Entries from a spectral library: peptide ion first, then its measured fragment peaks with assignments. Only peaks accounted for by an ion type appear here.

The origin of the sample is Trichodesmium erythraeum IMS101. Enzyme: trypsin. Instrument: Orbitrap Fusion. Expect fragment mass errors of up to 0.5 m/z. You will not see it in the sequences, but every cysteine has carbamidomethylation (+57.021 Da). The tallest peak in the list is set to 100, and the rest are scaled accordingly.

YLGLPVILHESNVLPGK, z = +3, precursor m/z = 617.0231
136.06 [100] "imm. Y"
147.08 [14] "y1"
186.13 [12] "y2-H2O"
204.13 [16] "y2"
249.12 [70] "a2"
277.11 [31] "b2"
283.17 [11] "y3-H2O"
301.15 [91] "y3"
334.17 [51] "b3"
414.20 [14] "y4"
419.26 [10] "a4"
490.76 [10] "y9(2+)"
603.81 [9] "y11(2+)"
702.37 [16] "y13(2+)"
718.30 [10] "b13(2+)"
826.39 [45] "y8-NH3"
843.45 [11] "y8 or y16(2+)"
980.49 [22] "y9"
Certainty: 99%

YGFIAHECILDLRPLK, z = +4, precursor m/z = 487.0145
136.05 [100] "imm. Y"
147.13 [20] "y1"
193.07 [11] "a2"
221.08 [10] "b2"
313.73 [18] "y5(2+)"
339.19 [36] "y3-H2O"
357.20 [21] "y3"
484.25 [9] "y8(2+)"
603.23 [7] "b10(2+)"
626.40 [43] "y5"
627.40 [13] "y5 iso1"
697.88 [10] "y11(2+)"
732.93 [22] "y12(2+)"
741.48 [43] "y6"
742.45 [10] "y6 iso1"
780.46 [8] "y13-H2O(2+)"
837.54 [9] "y7-NH3"
854.46 [24] "y7"
1127.62 [14] "y9"
1256.61 [9] "y10"
Certainty: 99%